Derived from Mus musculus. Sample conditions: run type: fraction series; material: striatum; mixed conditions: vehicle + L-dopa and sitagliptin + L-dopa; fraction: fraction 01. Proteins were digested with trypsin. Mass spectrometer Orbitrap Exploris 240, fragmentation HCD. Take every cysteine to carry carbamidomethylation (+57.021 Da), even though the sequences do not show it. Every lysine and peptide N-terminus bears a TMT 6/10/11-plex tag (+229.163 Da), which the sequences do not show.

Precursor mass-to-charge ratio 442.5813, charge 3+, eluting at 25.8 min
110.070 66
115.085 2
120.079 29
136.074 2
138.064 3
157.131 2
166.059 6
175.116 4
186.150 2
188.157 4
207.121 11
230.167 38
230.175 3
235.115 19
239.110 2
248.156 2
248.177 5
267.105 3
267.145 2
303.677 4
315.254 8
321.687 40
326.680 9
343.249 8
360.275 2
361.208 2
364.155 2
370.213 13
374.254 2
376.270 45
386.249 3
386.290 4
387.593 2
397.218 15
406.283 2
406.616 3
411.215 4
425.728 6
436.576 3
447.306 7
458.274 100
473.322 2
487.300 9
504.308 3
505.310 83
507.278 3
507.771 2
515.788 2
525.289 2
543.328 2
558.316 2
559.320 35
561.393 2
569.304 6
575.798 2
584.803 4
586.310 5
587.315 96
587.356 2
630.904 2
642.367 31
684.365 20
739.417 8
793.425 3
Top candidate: LDEPHEK (confidence 99%)
Modifications: only the fixed ones | Error: -12.9 ppm | Backbone bonds with an ion: 6 of 6 | Source protein: Ras GTPase-activating protein 2 (Rasa2, P58069) | Residues: 818-824 | Species: Mus musculus | Precursor neutral mass: 1324.722 Da | Order taken from the database: none
Peak identities:
110.070 66 immonium H
115.085 2 ?
120.079 29 ?
136.074 2 ?
138.064 3 ?
157.131 2 ?
166.059 6 ?
175.116 4 ?
186.150 2 ?
188.157 4 ?
207.121 11 int. PH-28
230.167 38 tag ion
230.175 3 ?
235.115 19 int. PH
239.110 2 int. HE-28
248.156 2 ?
248.177 5 ?
267.105 3 int. HE
267.145 2 ?
303.677 4 ?
315.254 8 a1
321.687 40 y3^2+
326.680 9 ?
343.249 8 b1
360.275 2 ?
361.208 2 y4-18^2+
364.155 2 int. EPH
370.213 13 y4^2+
374.254 2 ?
376.270 45 y1
386.249 3 ?
386.290 4 ?
387.593 2 ?
397.218 15 ?
406.283 2 ?
406.616 3 ?
411.215 4 b5^2+
425.728 6 y5-18^2+
436.576 3 p-18^3+
447.306 7 ?
458.274 100 b2
473.322 2 ?
487.300 9 y2-18
504.308 3 ?
505.310 83 y2
507.278 3 ?
507.771 2 ?
515.788 2 ?
525.289 2 ?
543.328 2 ?
558.316 2 ?
559.320 35 a3
561.393 2 ?
569.304 6 b3-18
575.798 2 ?
584.803 4 ?
586.310 5 ?
587.315 96 b3
587.356 2 ?
630.904 2 ?
642.367 31 y3
684.365 20 b4
739.417 8 y4
793.425 3 ?